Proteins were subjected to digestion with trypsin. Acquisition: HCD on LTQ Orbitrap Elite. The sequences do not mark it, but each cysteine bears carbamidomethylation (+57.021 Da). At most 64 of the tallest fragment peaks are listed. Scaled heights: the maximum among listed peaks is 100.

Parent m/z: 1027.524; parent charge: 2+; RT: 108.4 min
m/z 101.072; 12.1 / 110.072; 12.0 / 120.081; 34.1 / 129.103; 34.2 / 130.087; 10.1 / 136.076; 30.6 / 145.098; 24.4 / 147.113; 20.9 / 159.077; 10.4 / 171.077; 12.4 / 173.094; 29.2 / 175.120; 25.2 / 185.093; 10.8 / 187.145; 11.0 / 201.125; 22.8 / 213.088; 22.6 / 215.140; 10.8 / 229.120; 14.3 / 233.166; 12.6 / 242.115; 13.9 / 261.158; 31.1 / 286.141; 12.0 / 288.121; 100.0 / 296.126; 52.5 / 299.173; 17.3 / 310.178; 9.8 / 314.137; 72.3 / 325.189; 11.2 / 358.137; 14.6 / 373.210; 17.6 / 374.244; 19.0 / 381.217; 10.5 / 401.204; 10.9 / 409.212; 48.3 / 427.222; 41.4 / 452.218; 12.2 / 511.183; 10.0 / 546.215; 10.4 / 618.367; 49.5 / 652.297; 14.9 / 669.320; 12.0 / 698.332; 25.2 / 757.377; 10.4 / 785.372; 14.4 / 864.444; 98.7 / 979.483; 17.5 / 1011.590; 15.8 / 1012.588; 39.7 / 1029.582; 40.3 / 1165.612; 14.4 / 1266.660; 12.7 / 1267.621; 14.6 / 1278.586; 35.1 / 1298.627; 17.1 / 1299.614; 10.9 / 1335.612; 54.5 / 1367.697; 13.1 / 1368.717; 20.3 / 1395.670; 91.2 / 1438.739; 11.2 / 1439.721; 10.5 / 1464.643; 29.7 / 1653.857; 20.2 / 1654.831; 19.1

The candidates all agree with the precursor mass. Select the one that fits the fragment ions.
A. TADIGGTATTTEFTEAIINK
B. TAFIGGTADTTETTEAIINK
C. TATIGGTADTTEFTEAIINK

Best fit: A
How many b and y ions does each candidate match? 11 for A, 4 for B and 6 for C.

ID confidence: confident, 99%
Ions assigned:
imm F	120.08
y1-H2O	129.10
y1-NH3	130.09
a2	145.10
y1	147.11
b2	173.09
y2	261.16
int DIG	286.14
b3	288.12
a4	373.21
y3	374.24
b4	401.20
b8-H2O	669.32
y10	1165.61
y11	1266.66
y12	1367.70
y13	1438.74
y16	1653.86